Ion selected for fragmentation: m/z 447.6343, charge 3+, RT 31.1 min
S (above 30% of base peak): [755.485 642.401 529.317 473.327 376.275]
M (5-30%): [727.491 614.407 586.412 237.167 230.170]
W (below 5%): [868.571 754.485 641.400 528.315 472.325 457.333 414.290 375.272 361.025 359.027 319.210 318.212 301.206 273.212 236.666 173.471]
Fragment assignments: 376.275: y1 +K[+229.1629], 473.327: y2 +P, 237.167: y2++, 586.412: y3 +L, 301.206: b1 +[+229.1629]-A, 414.290: b2 +L, 529.317: b3 +D, 642.401: b4 +L, 755.485: b5 +I, 868.571: b6 +L, 273.212: a1, 614.407: a4, 727.491: a5, 230.170: tag ion
Interpretation: [+229.1629]-ALDLILPK[+229.1629]
ID confidence: 0.99
Competing matches: -
Mods: a TMT 6/10/11-plex tag on the N-terminus and a TMT 6/10/11-plex tag on K8
Calculated mass: 1339.8845 Da
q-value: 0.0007
From protein: Adenylosuccinate lyase (CTHT_0024020, G0S543)
Residues: 123-130
Precursor neutral mass: 1339.881 Da

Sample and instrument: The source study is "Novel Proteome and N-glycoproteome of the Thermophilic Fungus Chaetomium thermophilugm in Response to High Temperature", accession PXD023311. The sample was taken from Thermochaetoides thermophila. Experimental condition: strain: CGMCC 3.17990; material: mycelium; medium: CCM medium; time: 3 days growth; temperature: 30, 50 and 55 °C mixed in one TMT set; fraction: 1. Proteins were cut into peptides with trypsin. Acquired on Q Exactive Plus with HCD.